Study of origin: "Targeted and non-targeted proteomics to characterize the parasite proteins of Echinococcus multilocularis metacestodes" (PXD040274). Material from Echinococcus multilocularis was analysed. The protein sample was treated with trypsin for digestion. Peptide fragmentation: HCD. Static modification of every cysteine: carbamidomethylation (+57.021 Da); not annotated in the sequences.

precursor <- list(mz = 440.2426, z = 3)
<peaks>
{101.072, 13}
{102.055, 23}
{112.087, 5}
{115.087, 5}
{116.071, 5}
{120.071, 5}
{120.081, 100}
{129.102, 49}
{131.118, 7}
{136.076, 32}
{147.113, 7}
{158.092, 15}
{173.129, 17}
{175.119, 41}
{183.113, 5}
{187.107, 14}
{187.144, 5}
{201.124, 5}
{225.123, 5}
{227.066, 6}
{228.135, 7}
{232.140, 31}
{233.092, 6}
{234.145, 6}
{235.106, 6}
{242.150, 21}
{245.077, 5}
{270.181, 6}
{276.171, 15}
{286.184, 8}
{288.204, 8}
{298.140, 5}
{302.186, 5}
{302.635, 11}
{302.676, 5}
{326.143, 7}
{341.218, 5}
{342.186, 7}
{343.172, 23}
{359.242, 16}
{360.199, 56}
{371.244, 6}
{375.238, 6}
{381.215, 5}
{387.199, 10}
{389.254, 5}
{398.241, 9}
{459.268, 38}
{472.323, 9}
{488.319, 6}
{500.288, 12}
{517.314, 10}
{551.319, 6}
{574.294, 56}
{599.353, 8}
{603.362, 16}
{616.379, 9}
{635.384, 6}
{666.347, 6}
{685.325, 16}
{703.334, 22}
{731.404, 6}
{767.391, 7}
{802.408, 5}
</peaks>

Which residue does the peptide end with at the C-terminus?
Residue: arginine (R).

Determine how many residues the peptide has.
Length: 11 residues.

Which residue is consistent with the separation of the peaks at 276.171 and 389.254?
Here the gap is 113.083, a match for leucine or isoleucine (L/I) with its residue mass of 113.084.

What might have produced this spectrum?
FKLQVEDVQGR, 98%

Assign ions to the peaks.
m/z 101.072: Imm-Q
m/z 102.055: Imm-E
m/z 112.087: Imm-R-NH3
m/z 120.081: Imm-F
m/z 158.092: y1-NH3
m/z 175.119: y1
m/z 227.066: int(ED-H2O)
m/z 228.135: int(QV)
m/z 232.140: y2
m/z 242.150: int(LQ)
m/z 245.077: int(ED)
m/z 276.171: b2
m/z 341.218: int(LQV)
m/z 342.186: y3-H2O
m/z 343.172: y3-NH3
m/z 360.199: y3
m/z 371.244: b3-H2O
m/z 389.254: b3
m/z 459.268: y4
m/z 500.288: b4-NH3
m/z 517.314: b4
m/z 574.294: y5
m/z 599.353: b5-NH3
m/z 616.379: b5
m/z 685.325: y6-H2O
m/z 703.334: y6
m/z 802.408: y7

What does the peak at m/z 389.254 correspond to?
The annotation at m/z 389.254 is b3, which stands for the first 3 residues (FKL), charge 1+.

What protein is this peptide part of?
Small ribosomal subunit protein eS1 (EmuJ_001011600, A0A068YJF4), residues 95 to 105.